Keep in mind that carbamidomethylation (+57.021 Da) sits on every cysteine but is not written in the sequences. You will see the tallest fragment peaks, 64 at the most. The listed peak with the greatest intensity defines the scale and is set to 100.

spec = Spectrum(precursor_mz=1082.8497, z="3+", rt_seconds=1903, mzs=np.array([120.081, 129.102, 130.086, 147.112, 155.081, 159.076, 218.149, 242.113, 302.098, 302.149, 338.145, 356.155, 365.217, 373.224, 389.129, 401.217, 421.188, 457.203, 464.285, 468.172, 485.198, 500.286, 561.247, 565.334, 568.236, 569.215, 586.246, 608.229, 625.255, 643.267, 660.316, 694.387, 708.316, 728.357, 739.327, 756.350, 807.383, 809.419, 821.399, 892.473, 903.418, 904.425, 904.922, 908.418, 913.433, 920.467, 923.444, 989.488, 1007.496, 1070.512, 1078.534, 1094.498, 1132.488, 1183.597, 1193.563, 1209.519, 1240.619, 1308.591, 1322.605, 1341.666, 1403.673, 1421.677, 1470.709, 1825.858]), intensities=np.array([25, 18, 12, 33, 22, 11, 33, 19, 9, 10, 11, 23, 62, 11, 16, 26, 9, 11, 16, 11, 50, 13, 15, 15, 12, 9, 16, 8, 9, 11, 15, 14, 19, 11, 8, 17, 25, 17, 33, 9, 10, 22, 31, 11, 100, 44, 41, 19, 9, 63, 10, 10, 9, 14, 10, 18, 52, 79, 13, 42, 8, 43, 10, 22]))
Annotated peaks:
* 913.433 = y17 2+
* 1308.591 = b12
* 1070.512 = y9
* 365.217 = y3
* 1240.619 = y11
* 485.198 = internal PGSNE
* 920.467 = b8
* 1421.677 = b13
* 1341.666 = y12
* 923.444 = y8
* 147.112 = y1
* 218.149 = y2
* 904.922 = y17-NH3 2+
* 401.217 = b4
* 807.383 = b7
* 120.081 = immonium F
* 356.155 = internal PGSN
* 155.081 = internal PG
* 904.425 = y17-H2O 2+
* 1825.858 = y17
* 989.488 = b9-H2O
* 242.113 = internal PGS
* 708.316 = internal PGFVCF
* 129.102 = y1-H2O
* 586.246 = internal PGSNET
* 389.129 = internal SADD
* 464.285 = y4
* 561.247 = internal PGFVC
* 565.334 = y5
* 660.316 = b6
* 1183.597 = y10
* 500.286 = b5
* 130.086 = y1-NH3
* 373.224 = a4
* 159.076 = internal SA
* 1193.563 = b11
* 302.149 = internal PGF
* 1078.534 = b10
* 1470.709 = y13
* 302.098 = internal ADD
* 421.188 = internal CFL
* 1007.496 = b9
* 892.473 = a8
* 1403.673 = b13-H2O
Leading candidate: VPGFVCFLSADDIPGSNETGLFNDETVFAK, probability 0.99
Elemental formula: C146H216N34O48S | Calculated mass: 3245.5227 Da | Precursor error: +1.4 ppm

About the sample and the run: Enzyme: trypsin. Instrument: Orbitrap Exploris 480.